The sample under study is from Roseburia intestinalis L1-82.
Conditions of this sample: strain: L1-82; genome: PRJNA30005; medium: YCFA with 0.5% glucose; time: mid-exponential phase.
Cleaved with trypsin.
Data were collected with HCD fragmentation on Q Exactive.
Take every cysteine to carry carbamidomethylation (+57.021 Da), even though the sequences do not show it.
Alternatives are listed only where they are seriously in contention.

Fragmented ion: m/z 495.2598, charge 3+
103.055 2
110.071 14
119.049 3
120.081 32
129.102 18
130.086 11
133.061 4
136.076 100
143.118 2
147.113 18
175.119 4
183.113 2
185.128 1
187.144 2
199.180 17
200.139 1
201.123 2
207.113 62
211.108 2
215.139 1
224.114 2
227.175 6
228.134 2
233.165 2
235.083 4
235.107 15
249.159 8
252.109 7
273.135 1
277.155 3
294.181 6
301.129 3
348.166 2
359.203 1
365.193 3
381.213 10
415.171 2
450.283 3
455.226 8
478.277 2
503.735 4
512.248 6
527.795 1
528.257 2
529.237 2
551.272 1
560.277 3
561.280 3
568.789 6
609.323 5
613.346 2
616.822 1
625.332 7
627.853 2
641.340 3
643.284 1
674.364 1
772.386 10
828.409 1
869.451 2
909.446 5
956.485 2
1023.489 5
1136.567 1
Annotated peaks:
147.113: y1
294.181: y2
381.213: y3
609.323: y5
772.386: y6
909.446: y7
455.226: y7^2+
1023.489: y8
512.248: y8^2+
1136.567: y9
568.789: y9^2+
625.332: y10^2+
235.107: b2
129.102: y1-18
130.086: y1-17
277.155: y2-17
503.735: y8-17^2+
560.277: y9-17^2+
616.822: y10-17^2+
207.113: a2
199.180: internal-LL-28
200.139: internal-LN-28
224.114: internal-NH-28
227.175: internal-LL
228.134: internal-LN
252.109: internal-NH
273.135: internal-HY-28
301.129: internal-HY
365.193: internal-LNH
415.171: internal-NHY
478.277: internal-LLNH
528.257: internal-LNHY
529.237: internal-HYLD
110.071: immonium H
120.081: immonium F
136.076: immonium Y
Sequence: AYLLNHYLDSFK (0.99)
Modifications: none
Calculated monoisotopic mass: 1482.7507 Da
Share of listed intensity explained: 86%
Organism: Roseburia intestinalis
Order not shown by the fragments: A1-Y2, L8-D9